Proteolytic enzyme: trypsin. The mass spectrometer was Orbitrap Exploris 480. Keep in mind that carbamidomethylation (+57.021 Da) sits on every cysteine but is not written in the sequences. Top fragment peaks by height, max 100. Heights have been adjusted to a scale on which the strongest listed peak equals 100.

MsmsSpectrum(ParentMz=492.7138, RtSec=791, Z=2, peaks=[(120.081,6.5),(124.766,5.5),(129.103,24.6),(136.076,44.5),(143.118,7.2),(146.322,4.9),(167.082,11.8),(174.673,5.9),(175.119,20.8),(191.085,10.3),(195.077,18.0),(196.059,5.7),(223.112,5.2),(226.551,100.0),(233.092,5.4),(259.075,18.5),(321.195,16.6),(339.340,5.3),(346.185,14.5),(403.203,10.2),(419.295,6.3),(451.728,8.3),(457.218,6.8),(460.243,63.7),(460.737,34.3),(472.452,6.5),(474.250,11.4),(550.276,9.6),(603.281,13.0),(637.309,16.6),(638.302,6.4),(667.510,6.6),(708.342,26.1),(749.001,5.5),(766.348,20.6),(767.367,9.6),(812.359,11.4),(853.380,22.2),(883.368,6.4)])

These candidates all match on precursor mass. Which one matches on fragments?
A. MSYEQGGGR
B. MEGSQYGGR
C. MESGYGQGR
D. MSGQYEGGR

Result: A, MSYEQGGGR.

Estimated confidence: 0.99
Assignments:
175.12: y1
346.19: y4
474.25: y5
603.28: y6
766.35: y7
853.38: y8
457.22: y5-17
191.09: a2
136.08: immonium Y